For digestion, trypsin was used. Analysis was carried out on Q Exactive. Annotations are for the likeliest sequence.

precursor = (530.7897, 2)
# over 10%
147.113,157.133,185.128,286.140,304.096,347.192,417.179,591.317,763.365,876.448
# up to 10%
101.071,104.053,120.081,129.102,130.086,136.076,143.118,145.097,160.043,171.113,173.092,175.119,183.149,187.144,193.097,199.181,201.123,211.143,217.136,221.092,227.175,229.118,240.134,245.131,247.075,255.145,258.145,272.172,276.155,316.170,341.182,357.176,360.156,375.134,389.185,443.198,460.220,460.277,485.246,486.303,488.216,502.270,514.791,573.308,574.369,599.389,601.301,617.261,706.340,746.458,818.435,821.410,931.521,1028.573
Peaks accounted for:
y1 147.113
y2 276.155
y3 347.192
y4 460.277
y5 591.317
y6 706.340
y7 763.365
y8 876.448
b2 185.128
b6 601.301
y1-18 129.102
y1-17 130.086
y2-18 258.145
y5-18 573.308
a2 157.133
int. LG-28 143.118
int. LG 171.113
int. LL-28 199.181
int. MI-28 217.136
int. LL 227.175
int. MI 245.131
int. DM 247.075
int. LGD 286.140
int. GDM 304.096
int. MIA 316.170
int. DMI 360.156
int. LGDM 417.179
immonium M 104.053
Best candidate: ALLGDMIAEK
Confidence: tentative
Also possible: ALLGDMLAEK (tentative)
Precursor neutral mass: 1059.565 Da